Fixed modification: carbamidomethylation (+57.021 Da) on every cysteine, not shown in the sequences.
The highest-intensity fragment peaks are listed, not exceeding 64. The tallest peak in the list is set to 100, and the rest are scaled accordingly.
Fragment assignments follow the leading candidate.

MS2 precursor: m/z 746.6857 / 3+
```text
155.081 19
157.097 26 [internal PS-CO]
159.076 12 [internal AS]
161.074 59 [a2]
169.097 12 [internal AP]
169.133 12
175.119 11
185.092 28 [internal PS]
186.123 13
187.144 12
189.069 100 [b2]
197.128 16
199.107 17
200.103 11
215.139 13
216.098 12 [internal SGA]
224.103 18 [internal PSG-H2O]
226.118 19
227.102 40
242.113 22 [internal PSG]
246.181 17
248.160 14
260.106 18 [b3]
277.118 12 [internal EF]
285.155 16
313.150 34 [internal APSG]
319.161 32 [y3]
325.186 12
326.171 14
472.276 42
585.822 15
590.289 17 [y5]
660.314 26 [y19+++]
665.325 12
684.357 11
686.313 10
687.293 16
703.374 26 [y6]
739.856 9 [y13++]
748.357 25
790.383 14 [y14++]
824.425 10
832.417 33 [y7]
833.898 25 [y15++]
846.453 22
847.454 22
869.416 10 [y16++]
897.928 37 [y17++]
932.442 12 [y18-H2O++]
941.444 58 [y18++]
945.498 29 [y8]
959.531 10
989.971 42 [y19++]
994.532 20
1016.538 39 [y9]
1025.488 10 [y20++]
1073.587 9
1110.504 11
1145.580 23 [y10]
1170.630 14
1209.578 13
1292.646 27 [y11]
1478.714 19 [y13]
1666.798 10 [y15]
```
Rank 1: GMAPSGASTGEFEALELRDGDK (prob. 99%)
Matched intensity: 62%
Cleavages seen: 16 of 21
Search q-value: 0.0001
Measured neutral mass: 2237.035 Da

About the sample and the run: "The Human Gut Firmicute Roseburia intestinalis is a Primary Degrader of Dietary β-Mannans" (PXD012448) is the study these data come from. The sample material stems from Roseburia intestinalis L1-82. Mid-exponential cultures; bead-beating lysis, TCA precipitation, SDS-PAGE cut into five slices, in-gel tryptic digestion, C18 ZipTip desalting; nanoLC-MS/MS on Q Exactive; MaxQuant label-free quantification. Protease: trypsin. Spectra from Q Exactive, fragmentation method HCD.